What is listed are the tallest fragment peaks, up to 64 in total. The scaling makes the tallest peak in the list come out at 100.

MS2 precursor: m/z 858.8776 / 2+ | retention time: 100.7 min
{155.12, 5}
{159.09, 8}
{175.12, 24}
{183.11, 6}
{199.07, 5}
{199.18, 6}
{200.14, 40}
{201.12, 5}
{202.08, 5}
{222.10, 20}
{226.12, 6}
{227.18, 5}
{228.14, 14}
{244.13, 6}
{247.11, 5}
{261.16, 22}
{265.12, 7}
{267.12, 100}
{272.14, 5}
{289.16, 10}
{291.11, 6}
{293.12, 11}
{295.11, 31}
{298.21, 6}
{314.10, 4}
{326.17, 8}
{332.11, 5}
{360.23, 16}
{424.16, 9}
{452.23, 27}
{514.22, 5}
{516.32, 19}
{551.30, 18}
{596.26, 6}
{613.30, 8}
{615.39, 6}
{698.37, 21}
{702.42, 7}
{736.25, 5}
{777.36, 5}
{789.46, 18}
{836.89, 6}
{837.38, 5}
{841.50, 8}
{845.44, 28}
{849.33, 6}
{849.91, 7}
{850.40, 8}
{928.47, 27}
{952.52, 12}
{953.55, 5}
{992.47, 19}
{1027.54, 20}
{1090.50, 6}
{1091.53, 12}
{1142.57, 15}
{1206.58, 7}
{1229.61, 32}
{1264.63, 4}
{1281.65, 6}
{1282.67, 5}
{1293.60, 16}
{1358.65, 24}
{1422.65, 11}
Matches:
1. MYESDVM[Oxidation]FFVYNR - 99%
Modified residues: oxidation on M7; Theoretical neutral mass: 1715.7324 Da; Bonds covered: 11 of 12; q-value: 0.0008; Observed mass: 1715.741 Da; Peptide ends: one end was not made by the enzyme; Order not fixed by the main ion series: M1-Y2
Ion assignments:
| m/z | ion |
|---|---|
| 267.12 | a2 |
| 1229.61 | y10-CH4SO |
| 295.11 | b2 |
| 845.44 | y6 |
| 452.23 | y3 |
| 928.47 | y7-CH4SO |
| 1358.65 | y11-CH4SO |
| 175.12 | y1 |
| 698.37 | y5 |
| 1027.54 | y8-CH4SO |
| 992.47 | y7 |
| 551.30 | y4 |
| 1293.60 | y10 |
| 1142.57 | y9-CH4SO |
| 1091.53 | y8 |
| 1422.65 | y11 |
| 293.12 | int YE |
| 289.16 | y2 |
| 424.16 | b3 |
| 265.12 | int YE-CO |
| 1206.58 | y9 |
| 272.14 | y2-NH3 |
| 332.11 | int ESD |
| 314.10 | int ESD-H2O |

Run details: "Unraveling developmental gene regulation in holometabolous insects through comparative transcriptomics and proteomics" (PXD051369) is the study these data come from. Organism: Bombyx mori. The peptides result from digestion with trypsin. MS2 spectra: HCD, acquired on Orbitrap Exploris 480.